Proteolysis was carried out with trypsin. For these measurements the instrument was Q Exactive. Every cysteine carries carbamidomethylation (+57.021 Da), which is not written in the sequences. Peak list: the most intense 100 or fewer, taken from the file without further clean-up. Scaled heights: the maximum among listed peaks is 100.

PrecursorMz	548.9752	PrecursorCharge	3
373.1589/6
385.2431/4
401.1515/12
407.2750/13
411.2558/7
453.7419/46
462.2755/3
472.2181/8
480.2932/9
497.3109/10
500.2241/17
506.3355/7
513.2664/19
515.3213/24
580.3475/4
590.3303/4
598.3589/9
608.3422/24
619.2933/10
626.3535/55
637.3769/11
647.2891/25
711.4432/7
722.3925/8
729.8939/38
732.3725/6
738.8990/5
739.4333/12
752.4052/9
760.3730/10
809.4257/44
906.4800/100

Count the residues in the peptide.
15 residues in total.

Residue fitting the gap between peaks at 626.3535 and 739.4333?
The gap comes to 113.0798. The residue that fits is leucine or isoleucine (L/I), residue mass 113.0841.

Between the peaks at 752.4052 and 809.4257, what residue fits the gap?
The spacing comes out at 57.0205. That corresponds to glycine (G), residue mass 57.0215.

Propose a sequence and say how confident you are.
IPLSSQLPGDMVFIK
Chance of being right: 0.99

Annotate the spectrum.
506.3355,y4
637.3769,y5
752.4052,y6
809.4257,y7
906.4800,y8
453.7419,y8++
626.3535,b6
739.4333,b7
608.3422,b6-H2O
598.3589,a6
711.4432,a7
401.1515,int(PGDM)
513.2664,int(PLSSQ)
647.2891,int(PGDMVF)